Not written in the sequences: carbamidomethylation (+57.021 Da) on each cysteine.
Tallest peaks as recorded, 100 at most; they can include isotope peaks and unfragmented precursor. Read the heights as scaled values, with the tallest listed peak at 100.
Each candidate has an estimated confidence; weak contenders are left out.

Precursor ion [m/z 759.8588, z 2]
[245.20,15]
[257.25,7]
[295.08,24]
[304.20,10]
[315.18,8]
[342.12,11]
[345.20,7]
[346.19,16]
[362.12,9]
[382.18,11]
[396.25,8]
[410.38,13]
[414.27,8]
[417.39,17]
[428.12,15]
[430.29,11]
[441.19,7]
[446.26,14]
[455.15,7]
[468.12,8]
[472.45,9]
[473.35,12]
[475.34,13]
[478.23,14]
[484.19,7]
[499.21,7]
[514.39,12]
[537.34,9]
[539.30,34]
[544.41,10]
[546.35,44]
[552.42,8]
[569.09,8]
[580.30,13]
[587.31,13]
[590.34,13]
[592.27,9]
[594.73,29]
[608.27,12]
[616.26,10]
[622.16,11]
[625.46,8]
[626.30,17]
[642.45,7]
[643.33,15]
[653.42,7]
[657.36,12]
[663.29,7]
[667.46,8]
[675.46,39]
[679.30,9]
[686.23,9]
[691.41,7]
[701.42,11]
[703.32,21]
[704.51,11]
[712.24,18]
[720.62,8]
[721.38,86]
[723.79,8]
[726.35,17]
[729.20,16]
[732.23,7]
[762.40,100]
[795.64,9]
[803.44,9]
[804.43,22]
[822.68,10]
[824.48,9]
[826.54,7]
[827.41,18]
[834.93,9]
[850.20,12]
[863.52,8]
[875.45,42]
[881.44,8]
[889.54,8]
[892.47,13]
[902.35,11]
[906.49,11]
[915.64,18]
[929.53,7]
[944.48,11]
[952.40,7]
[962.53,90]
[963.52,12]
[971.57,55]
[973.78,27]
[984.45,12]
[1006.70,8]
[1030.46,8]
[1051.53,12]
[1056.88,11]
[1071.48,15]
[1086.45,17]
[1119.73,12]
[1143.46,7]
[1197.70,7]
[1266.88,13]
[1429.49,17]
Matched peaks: 417.39 (y3); 546.35 (y4); 675.46 (y5); 762.40 (y6); 875.45 (y7); 962.53 (y8); 245.20 (b2); 657.36 (y5-H2O); 315.18 (b3-NH3); 539.30 (b5-H2O); 626.30 (b6-H2O); 826.54 (b8-H2O); 827.41 (b8-NH3); 1197.70 (b11-H2O); 304.20 (y2 or a3); 963.52 (y8 isotope)
Assignment: EDSPQSISEELER, secure
Formula: C61H99N17O28
Theoretical neutral mass: 1517.6845 Da
Precursor error: +12.2 ppm
Matched intensity: 31%
Bonds covered: 7 of 12
Order taken from the database: E1-D2, S3-Q5, L11-R13

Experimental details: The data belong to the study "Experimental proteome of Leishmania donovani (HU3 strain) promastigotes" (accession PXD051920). Sample origin: Leishmania donovani. Deep proteome profiling of Leishmania donovani HU3 promastigotes used for proteogenomic re-annotation of the genome, including new protein-coding genes, N-terminal extensions and post-translational modifications. A single cultured sample was digested by different procedures (S-Trap or in-gel, trypsin or chymotrypsin) and analysed by LC-MS/MS; there are no experimental groups. Sample details: strain: HU3; material: promastigote cells; time: mid-logarithmic growth phase; medium: RPMI with 10% fetal bovine serum and hemin. Cleavage enzyme: trypsin. Acquisition instrument: LTQ Orbitrap Velos. Fragment masses are of low resolution, good to about 0.5 m/z.